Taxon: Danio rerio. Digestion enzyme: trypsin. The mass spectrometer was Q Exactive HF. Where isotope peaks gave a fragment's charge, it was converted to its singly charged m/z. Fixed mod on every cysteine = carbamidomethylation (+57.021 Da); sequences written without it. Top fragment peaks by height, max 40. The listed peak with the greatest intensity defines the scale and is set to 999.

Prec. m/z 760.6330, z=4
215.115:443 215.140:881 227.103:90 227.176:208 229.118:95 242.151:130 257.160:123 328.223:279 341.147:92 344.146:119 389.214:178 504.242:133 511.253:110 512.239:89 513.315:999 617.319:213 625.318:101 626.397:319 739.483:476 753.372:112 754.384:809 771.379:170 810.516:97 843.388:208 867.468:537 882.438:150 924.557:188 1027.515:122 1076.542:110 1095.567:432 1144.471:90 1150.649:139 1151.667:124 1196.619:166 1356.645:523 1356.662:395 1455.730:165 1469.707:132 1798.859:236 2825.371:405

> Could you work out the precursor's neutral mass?
3038.503 Da, obtained as 4 × (m/z − 1.00728).

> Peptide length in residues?
A total of 26 residues.

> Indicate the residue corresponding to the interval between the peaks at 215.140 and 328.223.
It works out to 113.083, which fits leucine or isoleucine (L/I) (residue mass 113.084).

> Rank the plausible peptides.
TLLIVSHDQSFLDDVCTDIIHLDNQK [high]

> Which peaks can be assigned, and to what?
389.214 y3, 504.242 y4, 617.319 y5, 754.384 y6, 867.468 y7, 1095.567 y9, 1196.619 y10, 1356.662 y11, 1455.730 y12, 843.388 y14^2, 1798.859 y15, 1356.645 y23^2, 2825.371 y24, 1469.707 y25^2, 215.140 b2, 328.223 b3, 257.160 y2-H2O, 227.176 internal LL, 229.118 internal LD, 344.146 internal LDD

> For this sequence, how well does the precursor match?
That is an error of +0.3 ppm, since the calculated m/z is 760.6328.

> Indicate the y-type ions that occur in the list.
y3, y4, y5, y6, y7, y9, y10, y11, y12, y14, y15, y23, y24 and y25.